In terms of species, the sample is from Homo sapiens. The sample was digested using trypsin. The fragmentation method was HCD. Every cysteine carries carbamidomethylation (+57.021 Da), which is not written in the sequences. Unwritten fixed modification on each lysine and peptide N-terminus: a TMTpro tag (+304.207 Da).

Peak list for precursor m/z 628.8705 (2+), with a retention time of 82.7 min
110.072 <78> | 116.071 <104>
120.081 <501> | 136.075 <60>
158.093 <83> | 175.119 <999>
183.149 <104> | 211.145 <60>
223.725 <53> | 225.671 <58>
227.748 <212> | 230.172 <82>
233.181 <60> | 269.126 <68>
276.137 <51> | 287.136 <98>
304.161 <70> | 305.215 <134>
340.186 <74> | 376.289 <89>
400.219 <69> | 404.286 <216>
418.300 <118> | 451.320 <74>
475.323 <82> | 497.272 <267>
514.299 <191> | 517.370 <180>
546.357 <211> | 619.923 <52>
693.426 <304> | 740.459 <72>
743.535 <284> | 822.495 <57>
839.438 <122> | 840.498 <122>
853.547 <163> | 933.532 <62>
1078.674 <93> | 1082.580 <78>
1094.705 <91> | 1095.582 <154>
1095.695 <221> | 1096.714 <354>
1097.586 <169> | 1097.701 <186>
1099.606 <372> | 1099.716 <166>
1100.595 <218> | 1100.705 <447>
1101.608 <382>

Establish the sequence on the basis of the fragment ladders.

A neutral mass of 1255.726 Da follows from the precursor at m/z 628.8705 with charge 2+.

Starting from water plus a proton (19.018), the y series reads from the C-terminus:
y1 175.119: +156.101 = R
y2 304.161: +129.042 = E
y? 839.438: +535.277 = unidentified residues
Step from the final y ion to the whole peptide (MH+): 417.30 = L/I with the terminal +304.21

b series, N-terminal residue first, counted from a proton (1.007):
b1 418.300: +417.293 = L/I with the terminal +304.21
b2 475.323: +57.023 = G
b3 546.357: +71.034 = A
b4 693.426: +147.069 = F
b5 840.498: +147.072 = F
Between the last b ion and the whole peptide (MH+ - H2O): 398.23 = unidentified residues

Between the cleavages of b 840.498 and y 304.161, by the precursor mass: 113.08 = L/I

The peptide matched here is LGAFFLER; its mass is calculated as 1255.725 Da. Note that the steps do not separate L from I.

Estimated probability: 99%
Matched peaks: imm(F) = 120.081, y(1)-NH3+ = 158.093, y(1)+ = 175.119, internal GAF = 276.137, y(2)-NH3+ = 287.136, y(2)+ = 304.161, tag ion = 305.215, y(3)-NH3+ = 400.219, b(1)+ = 418.300, b(2)+ = 475.323, b(3)+ = 546.357, b(4)+ = 693.426, b(5)-H2O+ = 822.495, y(7)+ = 839.438, b(5)+ = 840.498